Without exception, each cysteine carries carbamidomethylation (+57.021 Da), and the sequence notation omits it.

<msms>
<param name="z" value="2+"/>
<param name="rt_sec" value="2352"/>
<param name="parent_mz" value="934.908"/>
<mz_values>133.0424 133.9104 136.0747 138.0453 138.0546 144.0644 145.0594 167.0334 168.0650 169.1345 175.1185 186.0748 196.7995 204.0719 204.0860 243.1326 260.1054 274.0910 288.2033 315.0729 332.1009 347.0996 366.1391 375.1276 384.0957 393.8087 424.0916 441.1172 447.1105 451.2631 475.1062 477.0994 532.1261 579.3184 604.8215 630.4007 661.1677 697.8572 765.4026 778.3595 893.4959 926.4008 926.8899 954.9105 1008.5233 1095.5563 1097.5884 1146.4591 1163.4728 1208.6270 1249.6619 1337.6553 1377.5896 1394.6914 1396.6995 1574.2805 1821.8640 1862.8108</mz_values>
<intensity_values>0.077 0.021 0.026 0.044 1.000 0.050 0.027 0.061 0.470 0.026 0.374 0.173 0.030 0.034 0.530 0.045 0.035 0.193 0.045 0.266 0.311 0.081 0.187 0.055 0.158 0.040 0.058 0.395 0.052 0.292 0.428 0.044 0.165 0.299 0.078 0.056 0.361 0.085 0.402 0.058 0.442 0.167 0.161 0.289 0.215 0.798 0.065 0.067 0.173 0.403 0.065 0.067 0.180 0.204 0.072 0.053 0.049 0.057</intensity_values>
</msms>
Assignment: CGN[Ammonia-loss]CGEISDKWQYIR (medium, 75%)
Measured neutral mass: 1867.801 Da
Ion assignments:
1095.56,y8
893.50,y6
475.11,b4
1208.63,y9
765.40,y5
175.12,y1
661.17,b6
579.32,y4
451.26,y3
315.07,b3
1008.52,y7
1394.69,y11
926.40,precursor-NH3++
532.13,b5
697.86,y11++
347.10,internal CGE
604.82,y9++
133.04,a1
447.11,a4
243.13,internal EI
288.20,y2
136.07,immonium Y

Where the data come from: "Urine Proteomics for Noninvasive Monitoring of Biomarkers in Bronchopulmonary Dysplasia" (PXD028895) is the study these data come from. The origin of the sample is Homo sapiens. Conditions of this sample: material: urine; time: within 72 hours of birth; extract: MStern Blotting tryptic digest. The protease here was trypsin. Spectra from Q Exactive, fragmentation method HCD.